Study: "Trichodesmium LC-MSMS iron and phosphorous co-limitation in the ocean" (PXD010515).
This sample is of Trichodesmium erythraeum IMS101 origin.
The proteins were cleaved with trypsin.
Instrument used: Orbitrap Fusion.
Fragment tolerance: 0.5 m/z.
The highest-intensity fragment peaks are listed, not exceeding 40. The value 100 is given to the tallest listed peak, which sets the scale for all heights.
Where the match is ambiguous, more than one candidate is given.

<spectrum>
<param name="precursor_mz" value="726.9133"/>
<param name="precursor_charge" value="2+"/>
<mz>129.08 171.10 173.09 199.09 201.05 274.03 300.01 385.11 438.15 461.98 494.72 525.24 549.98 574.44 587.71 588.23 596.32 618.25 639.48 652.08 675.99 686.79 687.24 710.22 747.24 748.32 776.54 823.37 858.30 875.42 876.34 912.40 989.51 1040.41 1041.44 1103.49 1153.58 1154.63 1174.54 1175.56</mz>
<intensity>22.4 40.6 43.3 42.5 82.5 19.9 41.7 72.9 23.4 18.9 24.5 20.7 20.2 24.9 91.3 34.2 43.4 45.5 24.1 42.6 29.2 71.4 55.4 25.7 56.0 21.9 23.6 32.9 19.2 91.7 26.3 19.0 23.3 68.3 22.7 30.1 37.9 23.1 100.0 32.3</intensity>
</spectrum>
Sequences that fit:
* GLEGLAVDGAGKPLR - strong, 90%
Elemental formula: C63H109N19O20
Monoisotopic mass: 1451.8096 Da
Cleavages seen: 4 of 14
Protein match: Glycosyl transferase, group 1 (Tery_0146, Q11A33)
Location: 334-348
Taxon: Trichodesmium erythraeum
Annotated peaks: b2 171.10, b3 300.01, y3 385.11, y9 912.40, y12 1153.58, y12 isotope 1154.63